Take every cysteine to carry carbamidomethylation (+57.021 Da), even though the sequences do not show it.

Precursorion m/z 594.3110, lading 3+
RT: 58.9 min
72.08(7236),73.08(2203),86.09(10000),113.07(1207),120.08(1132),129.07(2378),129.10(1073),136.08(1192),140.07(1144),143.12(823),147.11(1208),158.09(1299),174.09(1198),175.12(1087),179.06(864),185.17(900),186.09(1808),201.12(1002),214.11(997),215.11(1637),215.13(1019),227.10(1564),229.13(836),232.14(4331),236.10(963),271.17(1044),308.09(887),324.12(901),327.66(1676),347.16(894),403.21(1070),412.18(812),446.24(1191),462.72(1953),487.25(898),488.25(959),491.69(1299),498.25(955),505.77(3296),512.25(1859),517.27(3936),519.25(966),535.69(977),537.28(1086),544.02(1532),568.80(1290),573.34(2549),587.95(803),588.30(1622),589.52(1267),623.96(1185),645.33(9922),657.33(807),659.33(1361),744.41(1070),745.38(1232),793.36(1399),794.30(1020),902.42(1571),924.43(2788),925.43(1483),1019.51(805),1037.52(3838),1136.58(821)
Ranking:
  LTIHGGETDLVGAAVDGR (confidence 99%)
PTMs: none
Formula: C75H125N23O27
Intensity explained: 51%
Bonds covered: 9 of 17
Source protein: 3-phosphoshikimate 1-carboxyvinyltransferase (aroA, I3R4C5)
Organism: Haloferax mediterranei
Labelled peaks:
72.08(7236) (imm V),73.08(2203) (none),86.09(10000) (imm L/I),113.07(1207) (none),120.08(1132) (none),129.07(2378) (int(GA)),129.10(1073) (none),136.08(1192) (none),140.07(1144) (none),143.12(823) (none),147.11(1208) (none),158.09(1299) (y1-NH3),174.09(1198) (none),175.12(1087) (none),179.06(864) (none),185.17(900) (none),186.09(1808) (none),201.12(1002) (none),214.11(997) (none),215.11(1637) (y2-NH3),215.13(1019) (none),227.10(1564) (none),229.13(836) (none),232.14(4331) (y2),236.10(963) (none),271.17(1044) (none),308.09(887) (none),324.12(901) (none),327.66(1676) (none),347.16(894) (y3),403.21(1070) (none),412.18(812) (none),446.24(1191) (y4),462.72(1953) (b9(2+)),487.25(898) (none),488.25(959) (none),491.69(1299) (none),498.25(955) (none),505.77(3296) (none),512.25(1859) (none),517.27(3936) (y5),519.25(966) (none),535.69(977) (none),537.28(1086) (y11(2+)),544.02(1532) (none),568.80(1290) (b11(2+)),573.34(2549) (none),587.95(803) (none),588.30(1622) (y6),589.52(1267) (none),623.96(1185) (none),645.33(9922) (y7),657.33(807) (none),659.33(1361) (none),744.41(1070) (y8),745.38(1232) (none),793.36(1399) (none),794.30(1020) (none),902.42(1571) (none),924.43(2788) (b9),925.43(1483) (none),1019.51(805) (b10-H2O),1037.52(3838) (b10),1136.58(821) (b11)

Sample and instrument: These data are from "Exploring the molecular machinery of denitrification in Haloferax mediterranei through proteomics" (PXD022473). The specimen is from Haloferax mediterranei ATCC 33500. Sample details: strain: R-4 (ATCC 33500); material: membrane fraction (detergent micelles); genotype: wild type; treatment: anaerobic with 50 mM nitrate (denitrifying); time: 6 days anaerobic incubation; medium: 20% salt water with 0.5% yeast extract; extract: Triton X-100 solubilised membrane proteins; method: reversed-phase peptide LC, positive ESI QTOF, Auto MS/MS. Enzymatic digestion was performed using trypsin. Precursors were fragmented using CID.